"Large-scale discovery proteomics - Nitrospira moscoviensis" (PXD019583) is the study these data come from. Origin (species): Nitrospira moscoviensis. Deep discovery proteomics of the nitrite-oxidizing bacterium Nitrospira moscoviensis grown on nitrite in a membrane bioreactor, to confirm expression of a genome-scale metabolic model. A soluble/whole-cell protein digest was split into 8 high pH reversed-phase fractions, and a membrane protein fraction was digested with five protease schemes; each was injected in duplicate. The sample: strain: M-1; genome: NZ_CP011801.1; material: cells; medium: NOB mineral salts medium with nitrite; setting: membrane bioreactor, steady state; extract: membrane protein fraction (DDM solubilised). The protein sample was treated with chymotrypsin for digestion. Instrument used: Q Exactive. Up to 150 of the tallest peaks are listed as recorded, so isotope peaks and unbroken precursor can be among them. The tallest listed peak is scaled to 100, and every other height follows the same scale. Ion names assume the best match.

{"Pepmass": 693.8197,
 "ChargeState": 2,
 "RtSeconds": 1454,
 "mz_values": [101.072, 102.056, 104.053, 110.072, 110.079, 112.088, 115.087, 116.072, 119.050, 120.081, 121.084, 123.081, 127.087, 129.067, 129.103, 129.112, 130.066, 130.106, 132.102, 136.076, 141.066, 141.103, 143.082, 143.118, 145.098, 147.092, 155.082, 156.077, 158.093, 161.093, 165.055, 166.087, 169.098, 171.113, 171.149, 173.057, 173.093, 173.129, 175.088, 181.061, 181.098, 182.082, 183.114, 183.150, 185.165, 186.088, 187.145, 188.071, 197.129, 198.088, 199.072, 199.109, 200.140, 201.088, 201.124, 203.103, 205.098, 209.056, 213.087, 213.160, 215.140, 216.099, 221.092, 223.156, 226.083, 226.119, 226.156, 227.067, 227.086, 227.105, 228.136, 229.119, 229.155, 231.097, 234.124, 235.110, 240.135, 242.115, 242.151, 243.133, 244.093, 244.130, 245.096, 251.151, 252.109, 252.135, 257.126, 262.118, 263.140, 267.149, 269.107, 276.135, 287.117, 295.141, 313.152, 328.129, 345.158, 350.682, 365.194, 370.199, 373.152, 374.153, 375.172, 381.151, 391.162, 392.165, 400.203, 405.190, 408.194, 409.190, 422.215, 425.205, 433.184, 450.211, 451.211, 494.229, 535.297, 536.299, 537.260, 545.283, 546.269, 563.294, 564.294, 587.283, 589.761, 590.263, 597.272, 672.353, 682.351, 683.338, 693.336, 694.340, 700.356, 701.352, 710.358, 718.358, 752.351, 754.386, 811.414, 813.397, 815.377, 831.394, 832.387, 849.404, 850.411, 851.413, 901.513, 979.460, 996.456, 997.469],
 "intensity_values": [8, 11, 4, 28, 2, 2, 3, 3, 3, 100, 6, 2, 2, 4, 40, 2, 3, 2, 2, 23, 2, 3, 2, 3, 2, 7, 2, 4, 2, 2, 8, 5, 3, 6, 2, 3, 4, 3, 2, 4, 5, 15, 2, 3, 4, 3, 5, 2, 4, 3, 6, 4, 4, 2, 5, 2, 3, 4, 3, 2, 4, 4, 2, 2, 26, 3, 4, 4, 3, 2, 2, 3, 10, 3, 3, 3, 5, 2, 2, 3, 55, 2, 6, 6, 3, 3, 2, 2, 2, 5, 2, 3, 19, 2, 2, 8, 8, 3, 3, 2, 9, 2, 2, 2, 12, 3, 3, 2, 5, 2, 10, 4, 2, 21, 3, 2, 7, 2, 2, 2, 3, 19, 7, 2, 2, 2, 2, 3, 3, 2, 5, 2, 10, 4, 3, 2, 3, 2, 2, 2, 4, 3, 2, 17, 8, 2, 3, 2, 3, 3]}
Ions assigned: y2 +HM 287.12, y3 +I 400.20, y4 +H 537.26, y6 +TN 752.35, y7 +P 849.40, y7++ 425.21, b2 +EN 244.09, b3 +F 391.16, y2-H2O 269.11, y7-H2O 831.39, b2-H2O 226.08, b2-NH3 227.07, b3-H2O 373.15, a1 102.06, a2 216.10, internal PT-CO 171.11, internal PT-H2O 181.10, internal PT 199.11, internal HI-CO 223.16, internal NF-CO 234.12, internal HI 251.15, internal NH 252.11, internal NF 262.12, internal PTN-H2O 295.14, internal PTN 313.15, internal NHI 365.19, internal NFF 409.19, internal PTNH 450.21, internal PTNHI 563.29, internal PTNHIH 700.36, imm. M 104.05, imm. H 110.07, imm. F 120.08, imm. F iso1 121.08, b2 iso1 245.10, b3-H2O iso1 374.15, b3 iso1 392.17, internal PTNH iso1 451.21, internal PTNHI iso1 564.29, internal PTNHIH iso1 701.35, y7 iso1 850.41, y7 iso2 851.41
Rank 1: ENFFPTNHIHM
How sure: confident, 99%
Molecular formula: C63H87N17O17S | Calculated monoisotopic mass: 1385.6187 Da | Mass error: +4.5 ppm | Intensity explained: 52% | Backbone bonds with an ion: 7 of 10 | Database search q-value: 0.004 | Order not fixed by the main ion series: E1-N2, T6-N7, H10-M11